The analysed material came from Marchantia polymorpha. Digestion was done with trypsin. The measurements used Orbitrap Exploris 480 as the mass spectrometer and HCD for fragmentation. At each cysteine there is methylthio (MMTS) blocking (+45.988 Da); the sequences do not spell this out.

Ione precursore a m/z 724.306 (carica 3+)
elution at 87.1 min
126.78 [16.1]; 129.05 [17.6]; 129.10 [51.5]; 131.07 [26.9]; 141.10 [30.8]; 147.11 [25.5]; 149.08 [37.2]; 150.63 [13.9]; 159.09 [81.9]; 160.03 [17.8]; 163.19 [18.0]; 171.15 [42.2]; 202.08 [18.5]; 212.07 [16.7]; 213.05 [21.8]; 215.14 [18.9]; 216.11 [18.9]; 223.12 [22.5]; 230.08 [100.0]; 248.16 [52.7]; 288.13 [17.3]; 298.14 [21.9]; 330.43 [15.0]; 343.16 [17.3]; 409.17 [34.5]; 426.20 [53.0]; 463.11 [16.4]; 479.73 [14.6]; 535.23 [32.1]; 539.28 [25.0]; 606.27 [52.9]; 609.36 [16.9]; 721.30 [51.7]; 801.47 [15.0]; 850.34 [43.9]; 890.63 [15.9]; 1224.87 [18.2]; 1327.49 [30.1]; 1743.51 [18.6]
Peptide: DNLTLWTSDM(+15.99)QEDAGDDTK 99%
Modifications: oxidation on M10; Bonds covered: 9 of 18; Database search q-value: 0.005; Protein: 14-3-3 domain-containing protein (AXG93_1130s1190, A0A176VJA6); Location: 232-250; Taxon: Marchantia polymorpha; Neutral mass: 2169.896 Da
Annotation:
b2	230.08
imm. W	159.09
b4-H2O	426.20
y6	606.27
y2	248.16
y7	721.30
y1-H2O	129.10
y8	850.34
y5	535.23
y12	1327.49
y1	147.11
b5-H2O	539.28
b2-NH3	213.05
internal-LT	215.14
a2	202.08
internal-WT	288.13
b3	343.16
b2-H2O	212.07